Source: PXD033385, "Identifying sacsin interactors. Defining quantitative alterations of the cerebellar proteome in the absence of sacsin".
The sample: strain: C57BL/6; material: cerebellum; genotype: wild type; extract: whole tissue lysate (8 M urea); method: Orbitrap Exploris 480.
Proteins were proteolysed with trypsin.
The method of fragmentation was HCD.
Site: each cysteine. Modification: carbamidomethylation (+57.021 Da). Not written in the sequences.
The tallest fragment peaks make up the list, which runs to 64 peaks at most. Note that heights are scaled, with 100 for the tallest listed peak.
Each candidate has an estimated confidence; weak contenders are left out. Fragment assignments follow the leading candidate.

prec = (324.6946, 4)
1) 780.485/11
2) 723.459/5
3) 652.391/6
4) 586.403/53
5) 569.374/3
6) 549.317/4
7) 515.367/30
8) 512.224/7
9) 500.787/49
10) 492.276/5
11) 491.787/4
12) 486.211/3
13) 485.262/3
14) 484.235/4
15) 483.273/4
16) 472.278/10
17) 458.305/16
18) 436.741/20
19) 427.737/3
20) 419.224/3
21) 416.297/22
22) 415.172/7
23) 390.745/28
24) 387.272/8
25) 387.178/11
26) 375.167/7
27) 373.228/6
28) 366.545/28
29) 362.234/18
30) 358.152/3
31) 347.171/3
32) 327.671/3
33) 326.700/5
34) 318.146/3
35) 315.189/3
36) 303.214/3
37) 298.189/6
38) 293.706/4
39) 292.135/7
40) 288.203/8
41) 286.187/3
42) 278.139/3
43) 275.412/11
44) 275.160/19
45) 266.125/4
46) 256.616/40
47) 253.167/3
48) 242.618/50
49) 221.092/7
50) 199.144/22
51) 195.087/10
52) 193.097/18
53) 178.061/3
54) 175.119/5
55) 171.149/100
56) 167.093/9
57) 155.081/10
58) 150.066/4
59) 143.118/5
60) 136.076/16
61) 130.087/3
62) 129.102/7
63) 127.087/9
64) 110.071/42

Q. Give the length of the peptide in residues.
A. Residues: 12.

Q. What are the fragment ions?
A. Imm-H (110.071), int(PG-CO) (127.087), y1-H2O (129.102), y1-NH3 (130.087), Imm-Y (136.076), int(PG) (155.081), int(GH-CO) (167.093), a2 (171.149), int(GY-CO) (193.097), int(GH) (195.087), b2 (199.144), int(GY) (221.092), int(GHA) (266.125), y10++++ (275.160), y10++++ iso1 (275.412), y2-NH3 (286.187), y5++ (293.706), y2 (303.214), y8+++ (315.189), int(PGY) (318.146), int(YGH) (358.152), y6++ (362.234), y10+++ (366.545), int(PGYG) (375.167), y7++ (390.745), int(GYGH) (415.172), y3 (416.297), y8++ (472.278), y9-NH3++ (492.276), y9++ (500.787), int(PGYGH) (512.224), y4 (515.367), y10++ (549.317), y5-NH3 (569.374), y5 (586.403), y6 (723.459), y7 (780.485)

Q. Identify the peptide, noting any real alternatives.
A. VVPGYGHAVLRK - 0.99